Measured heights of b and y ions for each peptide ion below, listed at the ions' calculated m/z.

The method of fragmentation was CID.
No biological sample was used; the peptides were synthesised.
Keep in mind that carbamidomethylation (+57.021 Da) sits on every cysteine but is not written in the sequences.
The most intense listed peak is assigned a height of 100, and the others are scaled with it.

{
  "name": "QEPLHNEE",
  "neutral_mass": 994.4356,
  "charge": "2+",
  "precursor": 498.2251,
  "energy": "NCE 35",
  "MZ": [148.060, 258.108, 369.674, 391.146, 424.698, 528.205, 738.342],
  "I": [6, 18, 100, 6, 12, 12, 65],
  "ion": ["y1", "b2", "y6++", "y3", "b7++", "y4", "y6"]
}

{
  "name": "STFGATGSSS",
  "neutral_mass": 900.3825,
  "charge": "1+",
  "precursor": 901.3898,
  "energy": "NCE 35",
  "MZ": [438.183, 464.214, 509.220, 565.262, 566.242, 622.283, 709.315, 713.310, 796.347],
  "I": [62, 10, 12, 48, 48, 38, 86, 100, 86],
  "ion": ["y5", "b5", "y6", "b6", "y7", "b7", "b8", "y8", "b9"]
}

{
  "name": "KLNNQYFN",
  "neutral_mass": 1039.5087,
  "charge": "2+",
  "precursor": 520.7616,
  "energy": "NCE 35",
  "MZ": [235.640, 242.186, 280.129, 299.669, 356.229, 381.201, 443.193, 454.735, 470.272, 571.251, 598.331, 685.294, 761.394, 799.337, 908.462],
  "I": [4, 4, 29, 1, 11, 3, 26, 19, 12, 8, 23, 10, 48, 5, 100],
  "ion": ["b4++", "b2", "y2", "b5++", "b3", "b6++", "y3", "b7++", "b4", "y4", "b5", "y5", "b6", "y6", "b7"]
}

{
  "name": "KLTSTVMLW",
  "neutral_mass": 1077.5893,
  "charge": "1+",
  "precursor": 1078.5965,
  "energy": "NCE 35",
  "MZ": [343.234, 430.266, 531.314, 630.382, 761.423, 874.507, 950.502],
  "I": [2, 2, 3, 11, 23, 100, 1],
  "ion": ["b3", "b4", "b5", "b6", "b7", "b8", "y8"]
}

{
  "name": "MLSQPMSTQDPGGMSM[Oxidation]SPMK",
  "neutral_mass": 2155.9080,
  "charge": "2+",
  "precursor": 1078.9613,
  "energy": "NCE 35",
  "MZ": [375.206, 460.222, 462.238, 557.275, 577.238, 609.273, 641.267, 688.316, 696.305, 735.307, 775.348, 827.346, 849.354, 876.395, 884.367, 913.383, 941.389, 956.899, 1004.454, 1013.441, 1038.442, 1119.481, 1153.469, 1273.555, 1281.527, 1330.577, 1382.575, 1461.617, 1469.607, 1548.649, 1600.647, 1695.685, 1697.700, 1782.717],
  "I": [4, 6, 4, 2, 3, 4, 2, 5, 6, 3, 5, 6, 66, 7, 6, 10, 4, 17, 14, 4, 100, 35, 23, 2, 11, 3, 10, 4, 15, 2, 1, 4, 35, 2],
  "ion": ["y3", "b4", "y4", "b5", "y11++", "y5", "y12++", "b6", "y6", "y14++", "b7", "y7", "y16++", "b8", "y8", "y17++", "y9", "y18++", "b9", "y19++", "y10", "b10", "y11", "b12", "y12", "b13", "y13", "b14", "y14", "b15", "y15", "b16", "y16", "b17"]
}

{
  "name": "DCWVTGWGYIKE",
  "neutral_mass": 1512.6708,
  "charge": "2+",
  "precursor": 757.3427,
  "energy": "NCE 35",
  "MZ": [276.155, 389.239, 462.144, 552.303, 561.213, 609.324, 619.814, 662.260, 683.816, 699.829, 719.282, 795.404, 852.425, 905.361, 953.473, 962.383, 1052.541, 1125.446, 1238.620, 1366.625],
  "I": [52, 16, 47, 15, 37, 58, 10, 25, 8, 5, 11, 17, 55, 53, 94, 14, 38, 23, 100, 4],
  "ion": ["y2", "y3", "b3", "y4", "b4", "y5", "y10++", "b5", "b11++", "y11++", "b6", "y6", "y7", "b7", "y8", "b8", "y9", "b9", "y10", "b11"]
}

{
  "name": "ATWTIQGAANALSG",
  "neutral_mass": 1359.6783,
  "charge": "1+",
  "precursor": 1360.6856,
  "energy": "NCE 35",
  "MZ": [573.303, 603.310, 660.331, 701.362, 758.383, 788.390, 829.420, 900.457, 901.474, 1002.521, 1014.500, 1085.537, 1188.601, 1198.621, 1285.654, 1289.648],
  "I": [2, 1, 8, 4, 3, 14, 9, 16, 4, 4, 16, 100, 9, 79, 54, 1],
  "ion": ["b5", "y7", "y8", "b6", "b7", "y9", "b8", "b9", "y10", "y11", "b10", "b11", "y12", "b12", "b13", "y13"]
}

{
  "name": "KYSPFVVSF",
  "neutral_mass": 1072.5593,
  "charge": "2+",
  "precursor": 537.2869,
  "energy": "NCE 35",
  "MZ": [166.086, 253.118, 292.166, 352.187, 361.697, 379.198, 411.231, 451.255, 454.747, 476.250, 598.324, 623.319, 695.376, 722.387, 782.408, 821.456, 908.488],
  "I": [14, 65, 3, 22, 2, 11, 13, 5, 31, 2, 2, 6, 13, 39, 2, 100, 24],
  "ion": ["y1", "y2", "b2", "y3", "b6++", "b3", "b7++", "y4", "b8++", "b4", "y5", "b5", "y6", "b6", "y7", "b7", "b8"]
}

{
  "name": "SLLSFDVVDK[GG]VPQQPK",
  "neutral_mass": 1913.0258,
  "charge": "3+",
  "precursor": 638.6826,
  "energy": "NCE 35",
  "MZ": [201.123, 299.171, 314.207, 469.775, 527.288, 548.308, 576.822, 597.336, 609.822, 626.356, 659.356, 683.870, 696.404, 757.404, 762.403, 800.920, 857.462, 861.472, 884.467, 938.542, 976.499, 1218.636, 1317.705],
  "I": [3, 6, 2, 4, 4, 1, 4, 49, 7, 1, 6, 3, 1, 9, 4, 41, 100, 1, 1, 1, 1, 2, 1],
  "ion": ["b2", "y5++", "b3", "y7++", "y8++", "b5", "y9++", "y5", "b10++", "y10++", "b11++", "y11++", "y6", "y12++", "b7", "y13++", "y14++", "b8", "b15++", "y7", "b9", "b10", "b11"]
}

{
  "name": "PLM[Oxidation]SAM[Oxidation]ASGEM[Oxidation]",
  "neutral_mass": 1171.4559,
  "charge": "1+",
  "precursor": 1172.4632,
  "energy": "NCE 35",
  "MZ": [352.117, 358.180, 439.149, 445.212, 510.186, 516.249, 657.222, 663.284, 728.259, 734.321, 815.291, 821.353, 878.375, 962.326, 1007.417, 1075.410],
  "I": [1, 6, 6, 3, 2, 10, 16, 25, 5, 30, 11, 29, 14, 13, 100, 3],
  "ion": ["y3", "b3", "y4", "b4", "y5", "b5", "y6", "b6", "y7", "b7", "y8", "b8", "b9", "y9", "b10", "y10"]
}

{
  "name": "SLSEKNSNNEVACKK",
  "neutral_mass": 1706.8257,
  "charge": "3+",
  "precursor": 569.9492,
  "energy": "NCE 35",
  "MZ": [201.123, 288.155, 303.176, 417.198, 424.718, 435.238, 506.276, 525.256, 545.293, 552.252, 601.786, 605.344, 637.305, 646.325, 659.336, 710.846, 717.320, 734.387, 746.368, 754.362, 781.367, 810.904],
  "I": [6, 1, 2, 1, 1, 2, 5, 8, 3, 13, 1, 4, 1, 8, 2, 9, 1, 2, 4, 100, 3, 1],
  "ion": ["b2", "b3", "y5++", "b4", "y7++", "y3", "y4", "y9++", "b5", "b10++", "b11++", "y5", "b12++", "y11++", "b6", "y12++", "b13++", "y6", "b7", "y13++", "b14++", "y14++"]
}

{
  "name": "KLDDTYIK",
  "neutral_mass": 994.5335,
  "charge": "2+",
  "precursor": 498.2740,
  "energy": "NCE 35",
  "MZ": [147.113, 242.186, 260.197, 357.213, 368.679, 377.685, 423.260, 425.221, 434.227, 472.240, 524.308, 639.335, 736.351, 754.362, 849.435, 867.446],
  "I": [8, 9, 8, 40, 3, 1, 3, 8, 9, 55, 59, 12, 21, 58, 33, 100],
  "ion": ["y1", "b2", "y2", "b3", "b6++", "y6++", "y3", "b7++", "y7++", "b4", "y4", "y5", "b6", "y6", "b7", "y7"]
}

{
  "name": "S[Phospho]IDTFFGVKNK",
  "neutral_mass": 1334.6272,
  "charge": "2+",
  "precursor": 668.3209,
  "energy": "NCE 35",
  "MZ": [261.156, 281.090, 389.251, 396.117, 420.242, 470.766, 488.319, 497.164, 528.280, 538.247, 545.341, 584.822, 595.268, 644.233, 692.409, 791.301, 839.477, 848.323, 940.525, 947.391, 1055.552, 1075.486, 1189.529],
  "I": [20, 6, 23, 12, 5, 54, 13, 10, 89, 7, 44, 100, 11, 24, 34, 4, 20, 4, 41, 8, 9, 9, 7],
  "ion": ["y2", "b2", "y3", "b3", "y7++", "y8++", "y4", "b4", "y9++", "b9++", "y5", "y10++", "b10++", "b5", "y6", "b6", "y7", "b7", "y8", "b8", "y9", "b9", "b10"]
}

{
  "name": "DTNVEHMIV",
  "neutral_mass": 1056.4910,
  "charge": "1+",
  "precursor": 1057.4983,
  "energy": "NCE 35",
  "MZ": [499.270, 559.236, 628.312, 696.295, 827.335, 841.424, 940.419, 942.471],
  "I": [6, 2, 3, 24, 77, 2, 100, 10],
  "ion": ["y4", "b5", "y5", "b6", "b7", "y7", "b8", "y8"]
}